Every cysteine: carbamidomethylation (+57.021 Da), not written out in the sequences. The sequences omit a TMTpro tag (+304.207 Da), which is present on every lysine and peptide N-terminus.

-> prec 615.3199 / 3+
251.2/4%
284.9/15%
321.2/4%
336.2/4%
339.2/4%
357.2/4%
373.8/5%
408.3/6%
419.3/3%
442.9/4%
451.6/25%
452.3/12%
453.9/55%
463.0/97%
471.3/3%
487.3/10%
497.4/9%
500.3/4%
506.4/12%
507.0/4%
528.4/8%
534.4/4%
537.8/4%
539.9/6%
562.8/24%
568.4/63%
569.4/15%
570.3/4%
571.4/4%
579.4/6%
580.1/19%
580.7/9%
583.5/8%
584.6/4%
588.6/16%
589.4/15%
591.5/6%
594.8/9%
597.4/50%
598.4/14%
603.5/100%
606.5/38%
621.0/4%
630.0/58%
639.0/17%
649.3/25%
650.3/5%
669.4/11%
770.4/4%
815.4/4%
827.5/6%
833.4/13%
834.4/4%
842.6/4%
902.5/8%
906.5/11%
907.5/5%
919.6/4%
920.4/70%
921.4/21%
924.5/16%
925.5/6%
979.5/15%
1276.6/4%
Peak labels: 284.9: y5++, 357.2: y3-NH3, 453.9: y9-H2O++, 463.0: y9++, 471.3: y4, 497.4: y10-H2O++, 500.3: b7-H2O++, 506.4: y10++ or a2, 534.4: b2, 537.8: b8++, 568.4: y5, 569.4: y5 iso1, 579.4: b9-H2O++, 588.6: b9++, 630.0: b10-H2O++, 639.0: b10++, 649.3: b3, 650.3: b3 iso1, 669.4: y6, 770.4: y7, 815.4: b5-H2O, 827.5: y8, 833.4: b5, 834.4: b5 iso1, 902.5: b6-H2O, 906.5: y9-H2O, 920.4: b6, 921.4: b6 iso1, 924.5: y9, 925.5: y9 iso1, 1276.6: b10
What it could be:
1. TQDPSSPGTTPPQAR [near certain]
Theoretical neutral mass: 1842.9396 Da
Explained intensity: 58%
Source protein: Chromatin assembly factor 1 subunit B (CHAF1B, Q13112)
Measured neutral mass: 1842.938 Da

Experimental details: Species: Homo sapiens. Proteolytic enzyme: trypsin. Acquired on Q Exactive HF with CID. Fragments were measured at unit resolution, so match them within 0.5 m/z.